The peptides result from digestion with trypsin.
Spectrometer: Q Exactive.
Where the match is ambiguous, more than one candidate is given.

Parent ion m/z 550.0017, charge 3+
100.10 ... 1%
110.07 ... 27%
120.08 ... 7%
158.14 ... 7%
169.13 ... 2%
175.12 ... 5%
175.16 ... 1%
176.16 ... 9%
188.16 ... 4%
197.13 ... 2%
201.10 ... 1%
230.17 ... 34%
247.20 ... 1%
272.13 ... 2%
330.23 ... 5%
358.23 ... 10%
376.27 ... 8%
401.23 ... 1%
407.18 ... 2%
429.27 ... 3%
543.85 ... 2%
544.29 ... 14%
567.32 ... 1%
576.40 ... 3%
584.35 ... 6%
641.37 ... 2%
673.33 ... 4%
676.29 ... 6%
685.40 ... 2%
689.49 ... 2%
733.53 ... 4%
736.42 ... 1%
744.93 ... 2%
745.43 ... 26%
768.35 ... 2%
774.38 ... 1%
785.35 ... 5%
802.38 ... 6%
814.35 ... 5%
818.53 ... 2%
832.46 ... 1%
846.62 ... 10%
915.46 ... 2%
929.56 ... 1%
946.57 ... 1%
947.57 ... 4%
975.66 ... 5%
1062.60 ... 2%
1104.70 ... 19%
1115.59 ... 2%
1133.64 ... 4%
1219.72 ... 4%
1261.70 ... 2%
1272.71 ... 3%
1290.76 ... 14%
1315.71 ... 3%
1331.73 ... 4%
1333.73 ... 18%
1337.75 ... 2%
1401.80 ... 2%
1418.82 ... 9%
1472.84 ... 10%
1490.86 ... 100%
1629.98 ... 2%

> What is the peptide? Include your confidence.
[TMT6plex]-QADEEIK[TMT6plex]K[TMT6plex]
Certainty: 99%
Alternative assignments: n/a

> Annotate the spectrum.
230.17 [intact tag]; 1104.70 [y5]; 544.29 [b3]; 1290.76 [y7]; 358.23 [b1]; 846.62 [y3]; 376.27 [y1]; 802.38 [b5]; 330.23 [a1]; 975.66 [y4]; 785.35 [b5-NH3]; 733.53 [y2]; 1219.72 [y6]; 673.33 [b4]; 1272.71 [b7]; 429.27 [b2]; 915.46 [b6]; 543.85 [y5-H2O^2]; 774.38 [a5]

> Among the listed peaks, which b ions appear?
b1, b2, b3, b4, b5, b6 and b7.

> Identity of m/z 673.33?
The signal at m/z 673.33 corresponds to b4, namely the first 4 residues (QADE), charge 1+.